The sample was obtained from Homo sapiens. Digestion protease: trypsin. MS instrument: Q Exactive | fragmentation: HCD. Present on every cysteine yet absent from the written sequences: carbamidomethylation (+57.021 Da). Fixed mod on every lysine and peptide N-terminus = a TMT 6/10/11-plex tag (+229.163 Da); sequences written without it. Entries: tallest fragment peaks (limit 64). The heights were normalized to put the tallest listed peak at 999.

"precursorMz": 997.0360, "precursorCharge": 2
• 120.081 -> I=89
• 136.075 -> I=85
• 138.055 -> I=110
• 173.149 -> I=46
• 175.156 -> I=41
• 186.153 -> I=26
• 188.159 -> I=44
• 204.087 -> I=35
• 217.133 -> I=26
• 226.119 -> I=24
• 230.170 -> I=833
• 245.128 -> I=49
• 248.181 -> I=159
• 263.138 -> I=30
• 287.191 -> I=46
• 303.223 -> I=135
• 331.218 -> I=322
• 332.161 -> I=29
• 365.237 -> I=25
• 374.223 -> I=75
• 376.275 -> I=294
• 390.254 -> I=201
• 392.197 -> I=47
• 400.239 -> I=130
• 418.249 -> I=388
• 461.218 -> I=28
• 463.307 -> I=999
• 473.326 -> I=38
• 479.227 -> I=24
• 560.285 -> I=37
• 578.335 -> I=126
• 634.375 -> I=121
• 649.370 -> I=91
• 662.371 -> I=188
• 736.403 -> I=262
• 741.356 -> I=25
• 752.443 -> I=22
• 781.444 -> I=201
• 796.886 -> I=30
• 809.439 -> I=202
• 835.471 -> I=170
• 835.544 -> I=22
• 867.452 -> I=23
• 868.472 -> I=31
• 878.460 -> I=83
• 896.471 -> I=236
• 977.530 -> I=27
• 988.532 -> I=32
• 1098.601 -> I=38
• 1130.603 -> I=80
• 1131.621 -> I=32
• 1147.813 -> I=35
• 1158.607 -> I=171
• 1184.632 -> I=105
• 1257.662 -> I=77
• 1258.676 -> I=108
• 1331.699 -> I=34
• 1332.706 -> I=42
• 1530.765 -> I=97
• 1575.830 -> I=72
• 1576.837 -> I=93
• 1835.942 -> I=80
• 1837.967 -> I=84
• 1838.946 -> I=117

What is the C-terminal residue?
It is lysine (K).

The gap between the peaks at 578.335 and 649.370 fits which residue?
The match is alanine (A): gap 71.035, residue mass 71.037.

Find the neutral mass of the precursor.
Mass (neutral) 1992.057 Da, computed as (m/z − 1.00728) × 2.

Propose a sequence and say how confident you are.
TSPFFSVYVSADSK
Reliability: near certain
Alternatives: none found

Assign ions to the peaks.
120.081 = imm(F), 136.075 = imm(Y), 217.133 = internal PF-28, 230.170 = whole tag, 245.128 = internal PF, 263.138 = internal VY, 303.223 = a1, 331.218 = b1, 332.161 = internal SPF, 376.275 = y1, 390.254 = a2, 392.197 = internal PFF, 400.239 = b2-18, 418.249 = b2, 463.307 = y2, 479.227 = internal SPFF, 578.335 = y3, 634.375 = a4, 649.370 = y4, 662.371 = b4, 736.403 = y5, 741.356 = internal PFFSVY, 781.444 = a5, 809.439 = b5, 835.471 = y6, 868.472 = a6, 878.460 = b6-18, 896.471 = b6, 977.530 = b7-18, 988.532 = precursor-17(2+), 1130.603 = a8, 1158.607 = b8, 1184.632 = y9, 1257.662 = b9, 1258.676 = b9 13C, 1331.699 = y10, 1332.706 = y10 13C, 1530.765 = b12, 1575.830 = y12, 1576.837 = y12 13C

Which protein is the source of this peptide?
Endothelin-converting enzyme 1 (ECE1, P42892), residues 233 to 246.

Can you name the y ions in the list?
y1, y2, y3, y4, y5, y6, y9, y10 and y12.

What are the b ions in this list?
b1, b2, b4, b5, b6, b8, b9 and b12.

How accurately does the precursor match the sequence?
The expected m/z is 997.0378, making the error -1.8 ppm.